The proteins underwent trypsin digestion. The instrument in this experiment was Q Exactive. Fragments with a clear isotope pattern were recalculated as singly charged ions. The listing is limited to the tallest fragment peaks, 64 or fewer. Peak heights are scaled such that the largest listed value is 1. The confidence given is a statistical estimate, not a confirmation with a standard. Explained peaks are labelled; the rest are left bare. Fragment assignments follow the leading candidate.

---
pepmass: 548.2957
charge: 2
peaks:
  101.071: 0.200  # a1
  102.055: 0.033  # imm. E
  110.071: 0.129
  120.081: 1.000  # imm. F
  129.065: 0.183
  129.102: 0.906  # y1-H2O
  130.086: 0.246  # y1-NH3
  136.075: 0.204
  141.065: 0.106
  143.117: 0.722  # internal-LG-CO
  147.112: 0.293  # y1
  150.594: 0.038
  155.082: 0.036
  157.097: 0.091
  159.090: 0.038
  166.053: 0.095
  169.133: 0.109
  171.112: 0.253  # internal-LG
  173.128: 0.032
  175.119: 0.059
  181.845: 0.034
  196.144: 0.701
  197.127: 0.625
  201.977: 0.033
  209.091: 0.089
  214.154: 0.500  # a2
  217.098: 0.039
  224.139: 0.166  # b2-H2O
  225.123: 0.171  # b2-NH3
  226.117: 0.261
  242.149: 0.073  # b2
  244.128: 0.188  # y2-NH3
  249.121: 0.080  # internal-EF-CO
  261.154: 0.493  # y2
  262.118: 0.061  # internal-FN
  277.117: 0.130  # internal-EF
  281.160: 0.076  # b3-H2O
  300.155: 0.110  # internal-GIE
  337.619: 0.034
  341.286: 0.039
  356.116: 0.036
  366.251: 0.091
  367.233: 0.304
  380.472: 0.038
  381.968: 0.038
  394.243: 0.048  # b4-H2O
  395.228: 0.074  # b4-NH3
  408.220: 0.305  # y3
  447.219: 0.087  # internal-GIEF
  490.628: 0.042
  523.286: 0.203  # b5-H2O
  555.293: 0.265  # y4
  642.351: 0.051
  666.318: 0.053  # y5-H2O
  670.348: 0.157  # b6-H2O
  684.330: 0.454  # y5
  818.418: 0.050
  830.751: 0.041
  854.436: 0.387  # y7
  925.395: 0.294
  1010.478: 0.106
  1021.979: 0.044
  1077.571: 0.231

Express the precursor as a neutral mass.
1094.577 Da, the result of (m/z minus 1.00728) times 2.

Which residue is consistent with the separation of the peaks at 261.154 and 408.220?
It works out to 147.066, which fits phenylalanine (F) (residue mass 147.068).

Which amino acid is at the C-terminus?
K (lysine).

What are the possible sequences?
QLGIEFFNK
Estimated probability: 99%

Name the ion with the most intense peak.
m/z 120.081, ion imm. F, the immonium ion of phenylalanine.